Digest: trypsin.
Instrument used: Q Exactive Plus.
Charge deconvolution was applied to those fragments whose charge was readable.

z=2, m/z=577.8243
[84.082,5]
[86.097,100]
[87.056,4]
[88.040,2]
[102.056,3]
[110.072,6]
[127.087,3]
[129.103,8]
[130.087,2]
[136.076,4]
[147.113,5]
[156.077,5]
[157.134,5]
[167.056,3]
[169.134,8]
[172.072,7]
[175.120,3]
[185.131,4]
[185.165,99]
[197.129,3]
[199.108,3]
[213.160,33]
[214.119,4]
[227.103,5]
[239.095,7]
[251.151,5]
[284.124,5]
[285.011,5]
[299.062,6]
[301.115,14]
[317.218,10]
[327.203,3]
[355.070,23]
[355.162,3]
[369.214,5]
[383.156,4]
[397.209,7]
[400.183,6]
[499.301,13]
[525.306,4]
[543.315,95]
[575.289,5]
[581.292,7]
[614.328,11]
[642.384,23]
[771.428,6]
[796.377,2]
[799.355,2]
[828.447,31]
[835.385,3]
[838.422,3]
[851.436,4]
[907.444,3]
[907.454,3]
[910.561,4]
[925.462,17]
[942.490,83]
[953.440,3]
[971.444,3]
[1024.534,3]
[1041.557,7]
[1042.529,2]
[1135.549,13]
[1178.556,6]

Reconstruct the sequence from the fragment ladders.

The precursor at m/z 577.8243, charge 2+, has a neutral mass of 1153.634 Da.

Beginning at water plus a proton (19.018), read the y ions from the C-terminus:
y1 147.113: +128.095 = K
y3 317.218: +170.105 = tentatively A + V, or G + L/I, order unknown
y5 543.315: +226.097 = tentatively E + P, order unknown
y6 642.384: +99.069 = V
y7 771.428: +129.044 = E
y8 828.447: +57.019 = G
y9 942.490: +114.043 = N
y10 1041.557: +99.067 = V
Going from the last y ion to the whole peptide (MH+): 113.08 = L/I

Take a proton (1.007) as the start and read the b series from the N-terminus:
b2 213.160: +212.153 = tentatively L/I + V, order unknown
b3 327.203: +114.043 = N

Together the steps give LVNGEV(226.097 Da)(170.105 Da)K, with each open stretch written as its mass. Each L may be isoleucine.

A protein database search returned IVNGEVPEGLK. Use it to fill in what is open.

The gap of 226.097 is PE, calculated 226.095.
The gap of 170.105 is GL, calculated 170.106.
Whole peptide: calculated 1153.634 Da, measured 1153.634.

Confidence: secure, 99%
Annotated peaks: 84.082 [immonium K-NH3]; 86.097 [immonium L/I]; 87.056 [immonium N]; 102.056 [immonium E]; 129.103 [y1-H2O]; 130.087 [y1-NH3]; 147.113 [y1]; 169.134 [int(VP-CO)]; 172.072 [int(NG)]; 185.165 [a2]; 197.129 [int(VP)]; 199.108 [int(PE-CO)]; 213.160 [b2]; 214.119 [int(VN)]; 227.103 [int(PE)]; 284.124 [int(PEG)]; 301.115 [int(NGE)]; 317.218 [y3]; 327.203 [b3]; 397.209 [int(PEGL)]; 400.183 [int(VNGE)]; 525.306 [y5-H2O]; 543.315 [y5]; 642.384 [y6]; 771.428 [y7]; 828.447 [y8]; 925.462 [y9-NH3]; 942.490 [y9]; 1024.534 [y10-NH3]; 1041.557 [y10]